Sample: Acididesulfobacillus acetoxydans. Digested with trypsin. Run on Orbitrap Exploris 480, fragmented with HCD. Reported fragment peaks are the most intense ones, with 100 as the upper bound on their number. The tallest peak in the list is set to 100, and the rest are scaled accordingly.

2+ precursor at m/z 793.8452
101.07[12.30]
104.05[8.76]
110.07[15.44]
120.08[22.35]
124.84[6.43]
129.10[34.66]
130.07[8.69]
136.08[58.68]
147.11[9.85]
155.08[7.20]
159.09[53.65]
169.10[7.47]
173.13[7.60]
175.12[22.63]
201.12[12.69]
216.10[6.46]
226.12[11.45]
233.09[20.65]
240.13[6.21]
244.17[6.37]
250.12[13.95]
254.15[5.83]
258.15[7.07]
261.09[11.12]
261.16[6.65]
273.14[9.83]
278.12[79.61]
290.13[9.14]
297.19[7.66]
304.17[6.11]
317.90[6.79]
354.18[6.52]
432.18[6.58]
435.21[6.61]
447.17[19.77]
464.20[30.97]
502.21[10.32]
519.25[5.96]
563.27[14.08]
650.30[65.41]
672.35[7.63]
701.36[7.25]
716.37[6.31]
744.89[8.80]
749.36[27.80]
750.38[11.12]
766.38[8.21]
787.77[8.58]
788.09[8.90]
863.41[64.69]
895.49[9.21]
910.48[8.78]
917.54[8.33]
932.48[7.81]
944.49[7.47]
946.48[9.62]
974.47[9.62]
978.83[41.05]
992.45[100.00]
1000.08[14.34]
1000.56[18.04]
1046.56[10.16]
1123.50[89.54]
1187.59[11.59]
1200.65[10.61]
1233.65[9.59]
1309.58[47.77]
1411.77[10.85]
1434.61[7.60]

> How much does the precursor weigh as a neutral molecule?
With 1.00728 as the proton mass, (m/z − 1.00728) × 2 = 1585.676 Da.

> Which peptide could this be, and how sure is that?
YNWMENVSQMER
Assignment confidence: 99%
Other candidates: n/a

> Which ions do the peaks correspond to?
175.12: y1, 304.17: y2, 435.21: y3, 563.27: y4, 650.30: y5, 749.36: y6, 863.41: y7, 992.45: y8, 1123.50: y9, 1309.58: y10, 278.12: b2, 464.20: b3, 261.09: b2-NH3, 447.17: b3-NH3, 250.12: a2, 101.07: imm. Q, 104.05: imm. M, 136.08: imm. Y, 159.09: imm. W

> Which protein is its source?
Glycosyl transferase group 1 (DEACI_0249, A0A8S0VVJ3), residues 397 to 408.

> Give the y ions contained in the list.
y1, y2, y3, y4, y5, y6, y7, y8, y9 and y10.

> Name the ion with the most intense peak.
You are looking at y8 at m/z 992.45, which corresponds to the last 8 residues (ENVSQMER), charge 1+.

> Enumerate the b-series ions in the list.
b2 and b3.